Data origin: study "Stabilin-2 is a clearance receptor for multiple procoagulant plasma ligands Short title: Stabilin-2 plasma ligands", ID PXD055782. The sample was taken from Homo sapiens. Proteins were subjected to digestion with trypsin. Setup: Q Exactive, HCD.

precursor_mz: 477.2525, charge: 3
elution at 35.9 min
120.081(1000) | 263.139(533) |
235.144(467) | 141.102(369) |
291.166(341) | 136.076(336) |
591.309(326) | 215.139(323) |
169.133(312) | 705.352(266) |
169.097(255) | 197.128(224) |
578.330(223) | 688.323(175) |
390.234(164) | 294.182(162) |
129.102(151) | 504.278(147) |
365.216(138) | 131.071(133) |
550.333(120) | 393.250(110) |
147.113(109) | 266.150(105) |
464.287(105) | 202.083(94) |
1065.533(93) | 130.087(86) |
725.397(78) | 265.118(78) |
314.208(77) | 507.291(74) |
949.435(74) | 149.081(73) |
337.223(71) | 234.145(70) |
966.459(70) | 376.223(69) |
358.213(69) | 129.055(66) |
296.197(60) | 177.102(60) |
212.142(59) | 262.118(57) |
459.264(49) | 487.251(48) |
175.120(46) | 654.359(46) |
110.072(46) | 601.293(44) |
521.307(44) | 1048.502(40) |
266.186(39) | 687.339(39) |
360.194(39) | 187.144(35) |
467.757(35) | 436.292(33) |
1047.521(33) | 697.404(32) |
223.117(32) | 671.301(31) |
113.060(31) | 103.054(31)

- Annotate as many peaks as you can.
  147.113 is y1; 234.145 is y2; 291.166 is y3; 390.234 is y4; 504.278 is y5; 591.309 is y6; 705.352 is y7; 966.459 is y10; 1065.533 is y11; 169.097 is b2; 266.150 is b3; 365.216 is b4; 464.287 is b5; 521.307 is b6; 578.330 is b7; 725.397 is b8; 129.102 is y1-H2O; 130.087 is y1-NH3; 487.251 is y5-NH3; 687.339 is y7-H2O; 688.323 is y7-NH3; 949.435 is y10-NH3; 1047.521 is y11-H2O; 1048.502 is y11-NH3; 141.102 is a2; 337.223 is a4; 436.292 is a5; 550.333 is a7; 697.404 is a8; 169.133 is internal-PV-CO; 197.128 is internal-PV; 202.083 is internal-NS; 262.118 is internal-FN; 294.182 is internal-PPV; 296.197 is internal-PVV; 393.250 is internal-PPVV; 507.291 is internal-PPVVGG; 120.081 is imm. F

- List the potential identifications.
  1. APPVVGGFNSNVGSK (confidence 99%)

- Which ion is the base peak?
  Ion: imm. F. m/z: 120.081. Corresponds to the immonium ion of phenylalanine.